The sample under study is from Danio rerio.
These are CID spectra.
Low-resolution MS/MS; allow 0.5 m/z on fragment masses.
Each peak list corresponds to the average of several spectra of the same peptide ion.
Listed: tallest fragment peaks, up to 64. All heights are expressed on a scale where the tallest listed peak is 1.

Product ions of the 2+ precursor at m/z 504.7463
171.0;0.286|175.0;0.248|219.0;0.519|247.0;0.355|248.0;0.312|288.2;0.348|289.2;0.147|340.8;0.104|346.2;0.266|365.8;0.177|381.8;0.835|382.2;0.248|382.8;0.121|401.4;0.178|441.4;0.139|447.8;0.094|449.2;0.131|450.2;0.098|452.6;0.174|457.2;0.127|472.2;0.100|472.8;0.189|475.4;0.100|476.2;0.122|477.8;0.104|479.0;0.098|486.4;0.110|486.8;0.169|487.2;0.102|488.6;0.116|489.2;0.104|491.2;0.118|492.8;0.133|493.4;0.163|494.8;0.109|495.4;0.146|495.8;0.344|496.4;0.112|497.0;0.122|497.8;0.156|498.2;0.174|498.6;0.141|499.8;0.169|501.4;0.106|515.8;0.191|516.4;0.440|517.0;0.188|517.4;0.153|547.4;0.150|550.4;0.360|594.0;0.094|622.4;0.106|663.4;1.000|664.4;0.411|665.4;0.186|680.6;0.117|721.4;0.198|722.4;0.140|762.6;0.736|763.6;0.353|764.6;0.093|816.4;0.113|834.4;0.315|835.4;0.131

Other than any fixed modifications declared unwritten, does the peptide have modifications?
Yes, the peptide carries oxidation on M4.

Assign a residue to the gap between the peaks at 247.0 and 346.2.
A gap of 99.2 fits valine (V), residue mass 99.1.

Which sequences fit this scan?
DMVM(ox)DLIR (99%)

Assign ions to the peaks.
y1+ 175.0, a2+ 219.0, b2+ 247.0, y2+ 288.2, b3+ 346.2, y6++ 381.8, y3+ 401.4, b4+ 493.4, parent-H2O++ 495.8, y4+ 516.4, y5+ 663.4, y5+ M+1 664.4, b6+ 721.4, y6+ 762.6, y6+ M+1 763.6, b7-H2O+ 816.4, b7+ 834.4, b7+ M+1 835.4

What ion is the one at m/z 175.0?
That's y1+ at m/z 175.0, in other words the last residue (R), charge 1+.

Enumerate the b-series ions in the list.
b2, b3, b4, b6 and b7.

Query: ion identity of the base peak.
mz=663.4; ion=y5+; description=the last 5 residues (MDLIR), charge 1+